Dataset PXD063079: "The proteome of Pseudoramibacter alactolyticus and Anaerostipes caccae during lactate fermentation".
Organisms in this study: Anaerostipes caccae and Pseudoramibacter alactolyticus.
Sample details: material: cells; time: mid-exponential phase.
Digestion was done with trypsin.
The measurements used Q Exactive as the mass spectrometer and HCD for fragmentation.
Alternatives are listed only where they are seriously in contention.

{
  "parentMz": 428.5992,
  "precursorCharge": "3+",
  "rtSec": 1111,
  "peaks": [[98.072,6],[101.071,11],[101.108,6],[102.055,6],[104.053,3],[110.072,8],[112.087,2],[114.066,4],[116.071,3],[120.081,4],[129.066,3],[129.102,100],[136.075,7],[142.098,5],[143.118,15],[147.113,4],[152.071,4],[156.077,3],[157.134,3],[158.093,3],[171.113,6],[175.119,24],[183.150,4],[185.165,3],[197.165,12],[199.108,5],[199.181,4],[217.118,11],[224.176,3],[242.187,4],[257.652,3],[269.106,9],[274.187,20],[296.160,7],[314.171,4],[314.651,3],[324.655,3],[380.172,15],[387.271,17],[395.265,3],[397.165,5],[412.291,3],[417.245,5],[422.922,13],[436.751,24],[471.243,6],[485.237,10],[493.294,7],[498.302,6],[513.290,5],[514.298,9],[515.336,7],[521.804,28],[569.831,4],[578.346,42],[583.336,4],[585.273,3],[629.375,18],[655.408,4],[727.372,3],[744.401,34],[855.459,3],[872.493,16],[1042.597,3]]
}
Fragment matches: y1 +R (175.119) | y2 +V (274.187) | y3 +I (387.271) | y4 +Q (515.336) | y5 +N (629.375) | y6 +D (744.401) | y7 +K (872.493) | y7 2+ (436.751) | y8 2+ +L (493.294) | y9 +G (1042.597) | y9 2+ (521.804) | y10 2+ +L (578.346) | b2 +KL (242.187) | b4 +GL (412.291) | b6 +KD (655.408) | y1-NH3 (158.093) | y4-NH3 (498.302) | y6-NH3 (727.372) | y9-NH3 2+ (513.290) | y10-NH3 2+ (569.831) | b2-H2O (224.176) | b4-NH3 (395.265) | a1 (101.108) | prec-NH3 3+ (422.922) | int. LG-CO (143.118) | int. LG (171.113) | Imm-Q (101.071) | Imm-R-NH3 (112.087)
Matches:
1. KLGLKDNQIVR - confident
Mods: none; Calculated monoisotopic mass: 1282.7721 Da; Mass error: +2.8 ppm; Intensity explained: 53%; Bonds covered: 10 of 10; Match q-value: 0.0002; Source protein: Basic membrane protein (ANACAC_00400, B0MA26); Position in protein: 114-124; Species: Anaerostipes caccae